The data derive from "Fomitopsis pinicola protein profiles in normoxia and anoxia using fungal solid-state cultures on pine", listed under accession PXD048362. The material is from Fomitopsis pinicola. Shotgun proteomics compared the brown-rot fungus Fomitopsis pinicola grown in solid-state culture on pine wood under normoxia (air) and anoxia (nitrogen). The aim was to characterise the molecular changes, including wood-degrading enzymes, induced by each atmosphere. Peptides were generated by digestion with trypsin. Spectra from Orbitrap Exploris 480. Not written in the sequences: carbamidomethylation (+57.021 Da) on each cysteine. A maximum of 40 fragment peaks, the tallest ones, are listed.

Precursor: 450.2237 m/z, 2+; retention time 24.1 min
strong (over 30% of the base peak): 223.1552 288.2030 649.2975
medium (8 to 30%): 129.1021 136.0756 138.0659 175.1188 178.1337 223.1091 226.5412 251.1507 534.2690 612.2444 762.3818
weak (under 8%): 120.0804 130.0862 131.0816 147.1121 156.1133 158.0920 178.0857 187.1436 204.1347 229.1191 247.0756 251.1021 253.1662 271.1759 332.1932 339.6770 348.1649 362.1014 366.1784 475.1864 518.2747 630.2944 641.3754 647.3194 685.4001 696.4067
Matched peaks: 175.12: y1 +R | 288.20: y2 +I | 534.27: y4 +MD | 649.30: y5 +D | 762.38: y6 +I | 251.15: b2 +HI | 366.18: b3 +D | 612.24: b5 +MD | 158.09: y1-NH3 | 271.18: y2-NH3 | 348.16: b3-H2O | 223.16: a2 | 229.12: internal ID | 247.08: internal DM | 362.10: internal DMD | 475.19: internal IDMD
Assignment: HIDMDIR (confidence 0.99)
Mods: none
Formula: C37H62N12O12S
Mass error: -0.3 ppm
Explained intensity: 70%
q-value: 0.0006